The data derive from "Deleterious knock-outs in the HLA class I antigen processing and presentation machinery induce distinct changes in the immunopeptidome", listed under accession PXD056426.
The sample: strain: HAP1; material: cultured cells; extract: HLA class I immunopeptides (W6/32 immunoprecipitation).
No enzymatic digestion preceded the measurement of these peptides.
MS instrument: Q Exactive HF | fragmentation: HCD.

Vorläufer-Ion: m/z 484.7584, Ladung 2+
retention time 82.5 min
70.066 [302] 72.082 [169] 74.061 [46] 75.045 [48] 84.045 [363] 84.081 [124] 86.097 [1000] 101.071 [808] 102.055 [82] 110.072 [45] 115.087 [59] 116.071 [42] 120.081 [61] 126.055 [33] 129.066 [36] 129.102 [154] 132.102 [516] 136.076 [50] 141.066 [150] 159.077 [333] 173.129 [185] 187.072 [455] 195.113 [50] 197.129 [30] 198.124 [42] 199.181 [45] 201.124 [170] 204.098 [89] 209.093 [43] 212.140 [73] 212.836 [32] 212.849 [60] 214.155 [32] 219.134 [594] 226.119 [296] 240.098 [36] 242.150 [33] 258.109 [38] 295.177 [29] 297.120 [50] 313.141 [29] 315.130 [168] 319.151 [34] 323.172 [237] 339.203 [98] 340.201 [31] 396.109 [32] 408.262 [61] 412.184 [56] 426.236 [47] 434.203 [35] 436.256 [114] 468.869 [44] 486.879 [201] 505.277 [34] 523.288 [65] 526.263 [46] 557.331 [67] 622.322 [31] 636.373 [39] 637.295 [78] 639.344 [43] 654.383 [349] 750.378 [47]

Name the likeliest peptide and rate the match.
GEQPPQLSL [firm, 99%]

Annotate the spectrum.
immonium P	70.066
immonium E-H2O	84.045
immonium L/I	86.097
immonium Q	101.071
immonium E	102.055
y1	132.102
a2	159.077
b2	187.072
internal PP	195.113
internal QP-CO	198.124
y2-H2O	201.124
internal QL-CO	214.155
y2	219.134
internal QP	226.119
internal EQ-H2O	240.098
internal QL	242.150
internal EQ	258.109
b3-H2O	297.120
b3	315.130
internal QPP	323.172
internal PQL	339.203
b4	412.184
internal PQLS	426.236
internal PPQL	436.256
internal PPQLS	523.288
y5	557.331
y6-H2O	636.373
b6	637.295
y6	654.383
b7	750.378

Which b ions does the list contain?
b2, b3, b4, b6 and b7.

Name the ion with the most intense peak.
Identity of m/z 86.097: immonium L/I - the immonium ion of leucine or isoleucine.

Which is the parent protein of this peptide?
Phosphatidate phosphatase LPIN1 (LPIN1, Q14693), residues 582 to 590.

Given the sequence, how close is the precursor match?
Theoretical m/z = 484.7560, thus error = +4.9 ppm.